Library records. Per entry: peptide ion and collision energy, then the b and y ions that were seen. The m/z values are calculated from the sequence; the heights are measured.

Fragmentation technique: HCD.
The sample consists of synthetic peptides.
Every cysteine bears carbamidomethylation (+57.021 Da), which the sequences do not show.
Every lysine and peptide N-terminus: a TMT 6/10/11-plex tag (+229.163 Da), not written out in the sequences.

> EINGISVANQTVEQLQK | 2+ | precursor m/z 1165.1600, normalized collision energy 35
(359.213,91) = b1
(376.276,100) = y1
(472.297,43) = b2
(504.334,68) = y2
(586.340,45) = b3
(617.418,50) = y3
(643.361,66) = b4
(745.477,36) = y4
(756.445,77) = b5
(843.477,64) = b6
(874.520,43) = y5
(942.546,36) = b7
(973.588,30) = y6
(1013.583,39) = b8
(1074.636,30) = y7
(1127.626,20) = b9
(1202.694,20) = y8
(1255.684,18) = b10
(1316.737,23) = y9
(1356.732,18) = b11
(1387.774,43) = y10
(1455.800,9) = b12
(1486.843,9) = y11
(1573.875,36) = y12
(1584.843,18) = b13
(1858.023,9) = y15

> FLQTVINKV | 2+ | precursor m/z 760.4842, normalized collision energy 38
(377.239,100) = b1
(475.344,30) = y2
(490.323,67) = b2
(572.369,5) = y8++
(589.387,57) = y3
(618.381,56) = b3
(701.945,35) = b8++
(702.471,73) = y4
(719.429,53) = b4
(801.540,29) = y5
(818.497,53) = b5
(902.587,40) = y6
(931.581,35) = b6
(1030.646,30) = y7
(1045.624,13) = b7
(1143.730,25) = y8

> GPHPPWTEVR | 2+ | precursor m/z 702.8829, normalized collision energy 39
(175.119,35) = y1
(274.187,60) = y2
(287.192,45) = b1
(384.244,9) = b2
(394.208,3) = y6++
(403.230,3) = y3
(442.735,6) = y7++
(451.248,5) = b6++
(501.772,4) = b7++
(504.278,5) = y4
(521.303,100) = b3
(566.293,10) = b8++
(615.827,4) = b9++
(618.356,7) = b4
(690.357,3) = y5
(787.410,16) = y6
(884.462,70) = y7
(901.488,2) = b6
(1002.536,2) = b7
(1021.521,5) = y8
(1118.574,10) = y9
(1131.578,9) = b8

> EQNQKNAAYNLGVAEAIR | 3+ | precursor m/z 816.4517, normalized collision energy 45
(175.119,100) = y1
(280.164,1) = y5++
(288.203,10) = y2
(359.213,37) = b1
(487.271,29) = b2
(488.283,13) = y4
(543.819,15) = b5++
(559.320,14) = y5
(600.841,40) = b6++
(636.359,34) = b7++
(658.388,14) = y6
(671.878,35) = b8++
(681.362,1) = y13++
(715.410,27) = y7
(729.373,23) = b4
(753.409,16) = b9++
(810.431,36) = b10++
(828.494,14) = y8
(866.973,6) = b11++
(895.484,12) = b12++
(942.537,14) = y9
(945.018,1) = b13++
(980.536,1) = b14++
(1105.600,13) = y10
(1176.637,12) = y11
(1200.674,3) = b6
(1247.674,9) = y12
(1271.711,2) = b7
(1342.748,1) = b8
(1361.717,9) = y13